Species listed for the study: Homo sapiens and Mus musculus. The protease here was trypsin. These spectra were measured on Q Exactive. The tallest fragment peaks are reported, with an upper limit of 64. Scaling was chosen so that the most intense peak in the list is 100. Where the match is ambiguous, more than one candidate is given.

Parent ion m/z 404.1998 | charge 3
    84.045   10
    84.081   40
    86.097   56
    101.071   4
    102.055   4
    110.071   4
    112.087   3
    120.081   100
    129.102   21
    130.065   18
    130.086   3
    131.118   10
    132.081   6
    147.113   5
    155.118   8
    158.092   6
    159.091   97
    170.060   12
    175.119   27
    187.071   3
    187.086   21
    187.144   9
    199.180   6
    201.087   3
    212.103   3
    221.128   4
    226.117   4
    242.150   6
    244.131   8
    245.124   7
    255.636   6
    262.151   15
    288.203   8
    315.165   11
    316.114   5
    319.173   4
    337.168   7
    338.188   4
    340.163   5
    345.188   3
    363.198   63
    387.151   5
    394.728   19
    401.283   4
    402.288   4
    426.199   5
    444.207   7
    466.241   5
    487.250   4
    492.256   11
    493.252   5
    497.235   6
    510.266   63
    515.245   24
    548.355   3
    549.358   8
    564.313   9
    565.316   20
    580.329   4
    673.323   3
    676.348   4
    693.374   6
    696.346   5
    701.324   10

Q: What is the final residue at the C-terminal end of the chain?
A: Residue: arginine (R).

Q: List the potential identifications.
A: KDAEAWFTSR (very high)

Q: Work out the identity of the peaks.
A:
immonium F	120.081
immonium W	159.091
y4	510.266
y3	363.198
immonium K-NH3	84.081
y1	175.119
b5	515.245
y2	262.151
y4-H2O	492.256
b3	315.165
b6	701.324
immonium E-H2O	84.045
b2	244.131
b4	444.207
y2-NH3	245.124
y1-NH3	158.092
b5-H2O	497.235
y4^2+	255.636
b4-H2O	426.199
y5	696.346
internal DAEA	387.151
y5-NH3^2+	340.163
internal DAE	316.114
b2-H2O	226.117
immonium E	102.055
a5	487.250
y3-H2O	345.188
internal AE	201.087
internal DA	187.071
immonium R-NH3	112.087

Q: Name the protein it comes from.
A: Keratin, type I cytoskeletal 19 (KRT19, P08727, Homo sapiens), residues 265 to 274.

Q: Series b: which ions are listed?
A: b2, b3, b4, b5 and b6.

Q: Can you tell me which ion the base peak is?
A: m/z 120.081 is due to immonium F, that is, the immonium ion of phenylalanine.

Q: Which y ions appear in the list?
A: y1, y2, y3, y4 and y5.